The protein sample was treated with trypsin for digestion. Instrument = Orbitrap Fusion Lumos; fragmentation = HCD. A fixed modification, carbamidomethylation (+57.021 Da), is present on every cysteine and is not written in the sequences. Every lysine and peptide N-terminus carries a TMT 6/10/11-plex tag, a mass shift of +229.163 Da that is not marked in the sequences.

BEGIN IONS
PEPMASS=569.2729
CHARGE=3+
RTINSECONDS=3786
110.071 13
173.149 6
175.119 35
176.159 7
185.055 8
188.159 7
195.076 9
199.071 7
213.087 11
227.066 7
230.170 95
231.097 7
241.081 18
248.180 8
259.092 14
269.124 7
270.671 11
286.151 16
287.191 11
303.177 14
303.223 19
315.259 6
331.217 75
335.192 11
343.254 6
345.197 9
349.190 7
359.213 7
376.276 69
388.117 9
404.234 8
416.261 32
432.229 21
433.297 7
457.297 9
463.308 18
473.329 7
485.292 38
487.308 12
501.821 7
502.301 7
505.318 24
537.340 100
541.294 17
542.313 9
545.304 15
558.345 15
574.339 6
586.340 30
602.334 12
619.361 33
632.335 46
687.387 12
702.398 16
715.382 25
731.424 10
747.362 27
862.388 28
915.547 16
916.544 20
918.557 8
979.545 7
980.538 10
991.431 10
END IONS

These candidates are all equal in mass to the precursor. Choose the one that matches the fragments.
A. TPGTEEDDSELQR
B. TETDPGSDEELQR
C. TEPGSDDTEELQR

TPGTEEDDSELQR, candidate A. Series b and y, matched ions: 12 for A, 5 for B and 5 for C.

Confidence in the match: firm
Explained peaks:
* 175.119 = y1+
* 230.170 = whole tag
* 286.151 = y2-NH3+
* 303.177 = y2+
* 303.223 = a1+
* 331.217 = b1+
* 416.261 = y3+
* 457.297 = a3+
* 485.292 = b3+
* 545.304 = y4+
* 558.345 = a4+
* 586.340 = b4+
* 632.335 = y5+
* 687.387 = a5+
* 715.382 = b5+
* 747.362 = y6+
* 862.388 = y7+
* 991.431 = y8+